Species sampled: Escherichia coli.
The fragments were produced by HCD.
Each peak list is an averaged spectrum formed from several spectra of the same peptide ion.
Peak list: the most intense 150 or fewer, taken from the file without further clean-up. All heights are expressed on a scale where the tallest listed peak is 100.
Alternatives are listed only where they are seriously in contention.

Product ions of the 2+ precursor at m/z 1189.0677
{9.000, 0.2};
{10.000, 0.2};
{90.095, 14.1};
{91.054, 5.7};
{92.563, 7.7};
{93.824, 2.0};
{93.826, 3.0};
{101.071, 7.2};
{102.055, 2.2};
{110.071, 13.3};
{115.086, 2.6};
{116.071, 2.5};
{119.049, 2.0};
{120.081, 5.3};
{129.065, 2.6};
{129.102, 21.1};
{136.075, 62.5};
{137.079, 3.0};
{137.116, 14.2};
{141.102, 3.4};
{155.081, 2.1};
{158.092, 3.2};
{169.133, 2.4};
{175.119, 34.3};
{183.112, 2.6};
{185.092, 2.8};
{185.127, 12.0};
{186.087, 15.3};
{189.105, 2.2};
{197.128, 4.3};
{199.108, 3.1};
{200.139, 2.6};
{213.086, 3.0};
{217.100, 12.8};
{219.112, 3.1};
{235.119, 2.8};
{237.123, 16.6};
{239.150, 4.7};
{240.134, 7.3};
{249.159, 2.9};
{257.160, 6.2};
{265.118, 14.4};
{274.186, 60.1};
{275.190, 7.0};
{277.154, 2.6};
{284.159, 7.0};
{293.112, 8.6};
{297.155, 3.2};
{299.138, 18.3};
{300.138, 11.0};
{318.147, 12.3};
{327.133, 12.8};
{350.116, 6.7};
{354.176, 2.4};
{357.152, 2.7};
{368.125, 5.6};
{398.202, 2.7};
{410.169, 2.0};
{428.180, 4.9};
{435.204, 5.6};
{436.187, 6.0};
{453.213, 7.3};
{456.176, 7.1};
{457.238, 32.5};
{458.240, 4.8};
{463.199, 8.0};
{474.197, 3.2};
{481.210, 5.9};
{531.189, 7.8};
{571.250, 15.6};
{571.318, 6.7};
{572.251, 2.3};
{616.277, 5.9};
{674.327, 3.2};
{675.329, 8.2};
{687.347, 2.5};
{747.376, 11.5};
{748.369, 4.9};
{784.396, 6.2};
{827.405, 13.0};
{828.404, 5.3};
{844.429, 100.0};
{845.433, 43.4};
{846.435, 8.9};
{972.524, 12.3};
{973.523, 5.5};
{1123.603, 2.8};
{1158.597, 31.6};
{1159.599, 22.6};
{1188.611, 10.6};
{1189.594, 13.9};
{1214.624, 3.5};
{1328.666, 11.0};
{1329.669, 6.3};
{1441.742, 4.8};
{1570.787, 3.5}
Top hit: LCTYYYEINNQKPPFNDVR
Conf.: 0.99
Modified residues: none; Monoisotopic mass: 2376.1209 Da; Source protein: Periplasmic oligopeptide-binding protein OppA (oppA, P23843)
Assignments:
- Q immonium, 101.07
- E immonium, 102.06
- F immonium, 120.08
- Y immonium, 136.08
- Y immonium M+1, 137.08
- y1-NH3, 158.09
- y1, 175.12
- a2, 189.11
- b2, 217.10
- int. TY-CO, 237.12
- y2-NH3, 257.16
- int. TY, 265.12
- y2, 274.19
- y2 M+1, 275.19
- int. YE, 293.11
- int. YY-CO, 299.14
- b3-H2O, 300.14
- b3, 318.15
- int. YY, 327.13
- int. CTY-H2O, 350.12
- int. NNQ, 357.15
- int. CTY, 368.13
- int. TYY-H2O, 410.17
- int. TYY, 428.18
- a4, 453.21
- int. YYE, 456.18
- b4-H2O, 463.20
- int. PFND, 474.20
- b4, 481.21
- int. CTYY, 531.19
- int. PPFND, 571.25
- int. PPFND M+1, 572.25
- y6, 747.38
- y6 M+1, 748.37
- y7-NH3, 827.41
- y7-NH3 M+1, 828.40
- y7, 844.43
- y7 M+1, 845.43
- y7 M+2, 846.44
- y8, 972.52
- y8 M+1, 973.52
- y10, 1214.62
- y11, 1328.67
- y11 M+1, 1329.67
- y12, 1441.74
- y13, 1570.79